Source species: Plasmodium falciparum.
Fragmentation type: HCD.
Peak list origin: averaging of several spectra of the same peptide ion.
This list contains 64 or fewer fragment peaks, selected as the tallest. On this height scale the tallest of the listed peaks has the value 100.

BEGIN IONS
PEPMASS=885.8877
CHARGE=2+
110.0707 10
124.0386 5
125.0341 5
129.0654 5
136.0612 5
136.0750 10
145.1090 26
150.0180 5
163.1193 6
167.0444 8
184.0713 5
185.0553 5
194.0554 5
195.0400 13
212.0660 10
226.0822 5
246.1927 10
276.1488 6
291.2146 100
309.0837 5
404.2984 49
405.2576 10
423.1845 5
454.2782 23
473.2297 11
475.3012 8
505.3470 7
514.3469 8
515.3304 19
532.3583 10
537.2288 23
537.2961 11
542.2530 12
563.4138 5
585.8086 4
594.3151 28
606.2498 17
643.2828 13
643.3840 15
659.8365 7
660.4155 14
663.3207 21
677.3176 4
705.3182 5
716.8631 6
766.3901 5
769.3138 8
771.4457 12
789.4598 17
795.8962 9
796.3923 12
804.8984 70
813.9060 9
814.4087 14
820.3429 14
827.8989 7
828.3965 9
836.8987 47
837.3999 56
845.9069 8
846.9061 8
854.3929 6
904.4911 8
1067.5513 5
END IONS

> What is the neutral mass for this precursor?
By the relation M = (m/z − 1.00728) × 2, M is 1769.761 Da.

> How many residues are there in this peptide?
11 residues.

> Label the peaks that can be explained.
291.21 → y1+
837.40 → parent-H3PO4++ iso1
404.30 → y2+
836.90 → parent-H3PO4++
145.11 → intact tag
537.23 → b3+
515.33 → y3-NH3+
606.25 → b4-H3PO4+
789.46 → y5+
643.38 → y4-NH3+
660.42 → y4+
771.45 → y5-H2O+
473.23 → b3-CH4SO+
532.36 → y3+
136.08 → imm. Y
514.35 → y3-H2O+
769.31 → b5-H3PO4+
904.49 → y6+
276.15 → b1+
1067.55 → y7+
423.18 → b2+

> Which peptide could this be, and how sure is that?
[iTRAQ4plex]-MM[Oxidation]NS[Phospho]YDEQQLK[iTRAQ4plex] - probable / [iTRAQ4plex]-M[Oxidation]MNS[Phospho]YDEQQLK[iTRAQ4plex] - unlikely
The doubt is over which residue is modified.

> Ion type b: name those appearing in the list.
b1, b2 and b3.